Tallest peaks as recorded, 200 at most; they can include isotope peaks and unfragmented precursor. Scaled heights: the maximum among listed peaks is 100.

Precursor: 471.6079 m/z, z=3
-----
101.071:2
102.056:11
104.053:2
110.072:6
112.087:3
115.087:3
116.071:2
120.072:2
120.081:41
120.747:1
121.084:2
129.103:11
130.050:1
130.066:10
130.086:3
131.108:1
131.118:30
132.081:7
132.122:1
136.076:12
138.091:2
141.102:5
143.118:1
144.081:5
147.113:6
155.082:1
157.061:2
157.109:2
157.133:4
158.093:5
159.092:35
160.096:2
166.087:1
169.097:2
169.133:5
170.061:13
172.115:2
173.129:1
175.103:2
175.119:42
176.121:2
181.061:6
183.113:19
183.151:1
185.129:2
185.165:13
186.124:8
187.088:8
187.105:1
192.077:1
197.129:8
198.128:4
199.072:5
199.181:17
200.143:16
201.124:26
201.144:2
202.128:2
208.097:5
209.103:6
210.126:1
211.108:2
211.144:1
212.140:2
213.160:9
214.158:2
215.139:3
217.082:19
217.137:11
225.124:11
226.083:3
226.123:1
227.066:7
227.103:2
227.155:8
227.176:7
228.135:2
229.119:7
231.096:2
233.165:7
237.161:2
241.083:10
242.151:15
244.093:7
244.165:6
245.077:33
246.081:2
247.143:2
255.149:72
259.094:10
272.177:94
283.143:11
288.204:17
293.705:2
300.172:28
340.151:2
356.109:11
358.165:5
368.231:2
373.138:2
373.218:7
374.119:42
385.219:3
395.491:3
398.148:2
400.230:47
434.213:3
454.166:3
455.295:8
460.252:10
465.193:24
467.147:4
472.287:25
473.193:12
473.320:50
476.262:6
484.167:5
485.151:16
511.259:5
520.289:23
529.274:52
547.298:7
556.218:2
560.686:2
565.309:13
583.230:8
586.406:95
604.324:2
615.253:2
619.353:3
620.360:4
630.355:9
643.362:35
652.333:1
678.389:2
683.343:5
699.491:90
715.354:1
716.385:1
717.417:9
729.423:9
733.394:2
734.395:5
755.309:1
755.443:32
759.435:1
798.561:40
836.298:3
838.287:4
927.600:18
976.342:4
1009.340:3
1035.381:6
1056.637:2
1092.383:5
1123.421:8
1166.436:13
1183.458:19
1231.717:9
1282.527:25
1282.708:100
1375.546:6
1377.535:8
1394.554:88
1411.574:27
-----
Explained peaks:
175.119 → y1+
288.204 → y2+
473.320 → y3+
237.161 → y3++
586.406 → y4+
293.705 → y4++
699.491 → y5+
798.561 → y6+
927.600 → y7+
1056.637 → y8+
242.151 → b2+
157.109 → y1-H2O+
158.093 → y1-NH3+
455.295 → y7-H2O++
1282.708 → y10-NH3+
225.124 → b2-NH3+
340.151 → b3-NH3+
214.158 → a2+
356.109 → int(DEE-H2O)
373.138 → int(QDE)
374.119 → int(DEE)
101.071 → Imm-Q
102.056 → Imm-E
112.087 → Imm-R-NH3
176.121 → y1+ M+1
Ranked matches:
* LQDEEVILK(cam)LR (0.90)
Formula: C62H109N17O20
Explained intensity: 29%
Bonds covered: 9 of 10
Protein match: Biotin carboxylase (SMACR_09567, A0A8S8ZG96)
Residues the ladder does not order: L1-Q2

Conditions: Material from Sordaria macrospora was analysed. Sample conditions: material: mycelium; medium: Sordaria Westergaard's medium with 50 nM biotin and 40 mg/L arginine; time: 4 days growth; treatment: biotin boost 10 µM, 30 min; extract: biotin affinity purification (Strep-Tactin). Proteolytic enzyme: trypsin. Instrument = Q Exactive HF. The software merged each recognised isotope cluster into one peak at charge 1.